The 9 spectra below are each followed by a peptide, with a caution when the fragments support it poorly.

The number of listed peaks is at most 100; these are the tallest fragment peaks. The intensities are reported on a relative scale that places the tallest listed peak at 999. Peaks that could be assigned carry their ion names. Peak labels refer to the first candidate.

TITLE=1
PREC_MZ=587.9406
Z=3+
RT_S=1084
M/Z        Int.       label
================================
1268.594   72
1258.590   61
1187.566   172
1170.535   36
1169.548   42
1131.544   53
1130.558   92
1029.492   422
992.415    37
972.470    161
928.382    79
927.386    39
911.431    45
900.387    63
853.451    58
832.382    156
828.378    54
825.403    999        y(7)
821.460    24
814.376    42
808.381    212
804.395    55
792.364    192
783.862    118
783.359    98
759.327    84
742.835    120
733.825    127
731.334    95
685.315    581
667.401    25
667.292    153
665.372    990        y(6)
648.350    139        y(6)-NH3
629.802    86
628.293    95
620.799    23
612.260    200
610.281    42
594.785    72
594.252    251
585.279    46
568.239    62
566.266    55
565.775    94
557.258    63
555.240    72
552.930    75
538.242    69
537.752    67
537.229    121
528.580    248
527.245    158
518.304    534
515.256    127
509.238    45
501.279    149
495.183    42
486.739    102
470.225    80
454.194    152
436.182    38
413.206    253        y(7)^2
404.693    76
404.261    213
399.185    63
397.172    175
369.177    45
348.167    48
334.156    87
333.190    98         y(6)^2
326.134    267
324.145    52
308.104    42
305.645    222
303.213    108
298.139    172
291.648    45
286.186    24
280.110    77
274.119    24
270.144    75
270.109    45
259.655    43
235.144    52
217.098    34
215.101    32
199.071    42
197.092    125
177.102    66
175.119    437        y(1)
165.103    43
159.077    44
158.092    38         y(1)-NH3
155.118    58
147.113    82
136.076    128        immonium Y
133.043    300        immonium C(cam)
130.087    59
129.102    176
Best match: KTPYAC(cam)SEC(cam)GKAFSR - about even, 60%

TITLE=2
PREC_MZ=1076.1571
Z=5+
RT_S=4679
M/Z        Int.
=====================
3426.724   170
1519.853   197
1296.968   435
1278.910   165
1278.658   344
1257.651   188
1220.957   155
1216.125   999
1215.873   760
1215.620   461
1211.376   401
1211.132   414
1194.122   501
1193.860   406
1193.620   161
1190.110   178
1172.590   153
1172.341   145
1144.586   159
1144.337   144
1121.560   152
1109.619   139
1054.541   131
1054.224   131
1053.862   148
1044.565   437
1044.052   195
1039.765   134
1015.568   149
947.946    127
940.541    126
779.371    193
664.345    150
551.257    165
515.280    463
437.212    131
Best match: no confident match

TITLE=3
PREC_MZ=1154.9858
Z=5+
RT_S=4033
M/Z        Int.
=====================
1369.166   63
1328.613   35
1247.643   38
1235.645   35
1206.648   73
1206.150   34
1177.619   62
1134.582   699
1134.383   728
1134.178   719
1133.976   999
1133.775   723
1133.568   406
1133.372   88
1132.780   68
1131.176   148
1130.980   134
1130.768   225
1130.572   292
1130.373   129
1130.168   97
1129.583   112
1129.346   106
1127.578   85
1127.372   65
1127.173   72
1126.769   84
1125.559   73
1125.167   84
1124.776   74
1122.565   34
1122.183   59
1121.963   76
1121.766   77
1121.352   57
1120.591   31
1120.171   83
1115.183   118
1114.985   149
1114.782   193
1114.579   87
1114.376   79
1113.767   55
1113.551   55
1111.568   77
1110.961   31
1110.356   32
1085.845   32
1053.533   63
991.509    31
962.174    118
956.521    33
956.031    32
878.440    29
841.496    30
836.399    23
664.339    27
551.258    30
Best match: none found

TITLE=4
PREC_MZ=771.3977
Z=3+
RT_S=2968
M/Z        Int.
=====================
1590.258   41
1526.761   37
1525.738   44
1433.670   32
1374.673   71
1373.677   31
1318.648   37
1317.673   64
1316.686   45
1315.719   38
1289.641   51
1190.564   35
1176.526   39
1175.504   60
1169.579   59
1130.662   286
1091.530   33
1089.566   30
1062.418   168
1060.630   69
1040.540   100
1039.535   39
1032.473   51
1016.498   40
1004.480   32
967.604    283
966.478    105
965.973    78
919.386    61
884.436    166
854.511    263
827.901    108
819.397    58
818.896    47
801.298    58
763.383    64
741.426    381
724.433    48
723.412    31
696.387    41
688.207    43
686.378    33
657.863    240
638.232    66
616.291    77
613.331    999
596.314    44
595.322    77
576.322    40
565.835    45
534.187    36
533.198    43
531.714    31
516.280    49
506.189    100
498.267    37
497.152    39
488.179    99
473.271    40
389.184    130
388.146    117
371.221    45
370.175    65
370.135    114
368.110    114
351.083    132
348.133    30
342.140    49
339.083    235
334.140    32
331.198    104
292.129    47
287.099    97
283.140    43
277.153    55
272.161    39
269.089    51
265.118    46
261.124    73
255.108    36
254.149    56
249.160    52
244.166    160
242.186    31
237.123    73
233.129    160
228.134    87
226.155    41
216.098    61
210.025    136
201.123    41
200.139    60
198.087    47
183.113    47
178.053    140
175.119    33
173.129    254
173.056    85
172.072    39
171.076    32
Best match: no reliable match

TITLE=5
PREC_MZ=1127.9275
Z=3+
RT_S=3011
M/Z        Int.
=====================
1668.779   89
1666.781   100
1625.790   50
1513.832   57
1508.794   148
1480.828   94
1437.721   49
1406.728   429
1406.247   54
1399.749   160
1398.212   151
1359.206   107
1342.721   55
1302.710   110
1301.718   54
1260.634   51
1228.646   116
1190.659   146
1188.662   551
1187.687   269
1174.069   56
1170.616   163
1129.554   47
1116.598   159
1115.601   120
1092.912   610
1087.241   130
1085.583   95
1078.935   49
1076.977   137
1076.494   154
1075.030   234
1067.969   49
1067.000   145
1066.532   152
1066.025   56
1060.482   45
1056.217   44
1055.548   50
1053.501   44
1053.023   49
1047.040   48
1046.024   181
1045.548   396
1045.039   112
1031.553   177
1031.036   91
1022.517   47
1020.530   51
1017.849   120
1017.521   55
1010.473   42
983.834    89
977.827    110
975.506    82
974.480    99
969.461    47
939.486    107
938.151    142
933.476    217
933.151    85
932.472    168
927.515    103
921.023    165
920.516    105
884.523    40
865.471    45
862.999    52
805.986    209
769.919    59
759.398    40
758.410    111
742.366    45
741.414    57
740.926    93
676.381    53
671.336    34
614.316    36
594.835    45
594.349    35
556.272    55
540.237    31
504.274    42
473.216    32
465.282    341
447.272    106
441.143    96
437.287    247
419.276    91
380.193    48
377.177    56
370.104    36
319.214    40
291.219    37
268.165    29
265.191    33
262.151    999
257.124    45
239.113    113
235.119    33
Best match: unassigned

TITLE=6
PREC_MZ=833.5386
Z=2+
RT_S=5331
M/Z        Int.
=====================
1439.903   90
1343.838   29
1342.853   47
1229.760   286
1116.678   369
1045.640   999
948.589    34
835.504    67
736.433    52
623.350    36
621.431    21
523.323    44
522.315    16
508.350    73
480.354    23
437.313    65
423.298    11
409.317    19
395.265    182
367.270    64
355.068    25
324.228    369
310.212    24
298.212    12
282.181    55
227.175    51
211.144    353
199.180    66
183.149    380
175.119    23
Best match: no confident match

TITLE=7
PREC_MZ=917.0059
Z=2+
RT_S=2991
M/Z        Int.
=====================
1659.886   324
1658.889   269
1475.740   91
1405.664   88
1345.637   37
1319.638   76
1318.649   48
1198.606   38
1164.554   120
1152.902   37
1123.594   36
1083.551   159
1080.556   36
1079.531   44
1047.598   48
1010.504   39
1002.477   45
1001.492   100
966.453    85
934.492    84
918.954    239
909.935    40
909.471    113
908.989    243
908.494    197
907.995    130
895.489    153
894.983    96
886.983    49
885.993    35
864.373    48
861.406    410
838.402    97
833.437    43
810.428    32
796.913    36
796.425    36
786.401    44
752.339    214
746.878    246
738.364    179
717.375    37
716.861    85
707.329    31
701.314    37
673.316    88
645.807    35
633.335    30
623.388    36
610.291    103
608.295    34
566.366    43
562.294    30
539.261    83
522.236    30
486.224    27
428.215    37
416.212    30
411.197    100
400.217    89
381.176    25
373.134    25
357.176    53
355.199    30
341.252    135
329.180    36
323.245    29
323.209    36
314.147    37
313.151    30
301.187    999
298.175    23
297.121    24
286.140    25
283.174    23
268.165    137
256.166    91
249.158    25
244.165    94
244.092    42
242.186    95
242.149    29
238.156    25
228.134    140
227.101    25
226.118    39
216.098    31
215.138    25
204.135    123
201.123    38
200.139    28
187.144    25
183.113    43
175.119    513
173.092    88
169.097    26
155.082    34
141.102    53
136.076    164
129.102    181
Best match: no reliable match

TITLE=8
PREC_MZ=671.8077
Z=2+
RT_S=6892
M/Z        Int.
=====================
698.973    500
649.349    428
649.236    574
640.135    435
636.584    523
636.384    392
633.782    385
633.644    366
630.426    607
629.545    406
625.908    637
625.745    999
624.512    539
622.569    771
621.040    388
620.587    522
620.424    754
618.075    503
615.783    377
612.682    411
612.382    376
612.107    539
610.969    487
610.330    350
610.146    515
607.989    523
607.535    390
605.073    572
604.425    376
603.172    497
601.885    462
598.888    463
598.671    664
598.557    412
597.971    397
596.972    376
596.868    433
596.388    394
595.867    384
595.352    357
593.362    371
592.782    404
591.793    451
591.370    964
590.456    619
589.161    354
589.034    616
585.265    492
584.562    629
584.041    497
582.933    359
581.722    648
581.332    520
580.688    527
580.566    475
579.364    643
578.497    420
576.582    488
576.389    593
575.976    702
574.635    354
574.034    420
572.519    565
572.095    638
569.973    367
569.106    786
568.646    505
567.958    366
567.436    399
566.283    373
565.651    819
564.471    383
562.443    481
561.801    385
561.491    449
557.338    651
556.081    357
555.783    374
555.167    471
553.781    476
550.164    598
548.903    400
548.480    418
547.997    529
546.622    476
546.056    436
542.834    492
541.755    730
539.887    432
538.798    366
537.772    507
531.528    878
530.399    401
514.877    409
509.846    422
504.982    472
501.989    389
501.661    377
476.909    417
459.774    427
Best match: not identified

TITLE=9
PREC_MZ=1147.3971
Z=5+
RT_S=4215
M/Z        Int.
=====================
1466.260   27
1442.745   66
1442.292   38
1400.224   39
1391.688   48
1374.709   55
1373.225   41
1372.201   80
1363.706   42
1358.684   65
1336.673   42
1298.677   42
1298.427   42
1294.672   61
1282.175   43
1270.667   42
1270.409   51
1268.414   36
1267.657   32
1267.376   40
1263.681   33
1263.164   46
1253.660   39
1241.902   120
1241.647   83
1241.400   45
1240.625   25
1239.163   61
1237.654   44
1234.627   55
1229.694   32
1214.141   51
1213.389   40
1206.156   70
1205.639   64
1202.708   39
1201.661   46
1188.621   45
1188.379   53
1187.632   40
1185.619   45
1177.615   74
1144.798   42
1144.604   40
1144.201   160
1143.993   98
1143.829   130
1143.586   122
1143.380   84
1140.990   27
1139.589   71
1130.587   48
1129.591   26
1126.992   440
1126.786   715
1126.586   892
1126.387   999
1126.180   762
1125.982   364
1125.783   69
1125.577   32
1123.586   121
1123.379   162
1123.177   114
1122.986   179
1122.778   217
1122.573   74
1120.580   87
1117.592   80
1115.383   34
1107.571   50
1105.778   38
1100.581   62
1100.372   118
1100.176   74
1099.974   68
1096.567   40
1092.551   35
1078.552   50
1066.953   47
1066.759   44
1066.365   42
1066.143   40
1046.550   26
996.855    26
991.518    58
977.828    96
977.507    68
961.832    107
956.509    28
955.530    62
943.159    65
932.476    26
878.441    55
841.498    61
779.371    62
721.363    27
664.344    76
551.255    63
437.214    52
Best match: no confident match

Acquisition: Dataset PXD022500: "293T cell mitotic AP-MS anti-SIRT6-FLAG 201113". The sample under study is from Homo sapiens. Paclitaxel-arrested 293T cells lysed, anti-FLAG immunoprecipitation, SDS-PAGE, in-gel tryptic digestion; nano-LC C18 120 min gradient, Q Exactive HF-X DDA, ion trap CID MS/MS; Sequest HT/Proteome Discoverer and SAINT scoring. Conditions of this sample: strain: HEK293T; material: cells; treatment: paclitaxel (mitotic arrest); time: mitosis; medium: DMEM with 10% fetal bovine serum; extract: anti-FLAG immunoprecipitation, in-gel digest. Proteins were digested with trypsin. Fragmentation | HCD.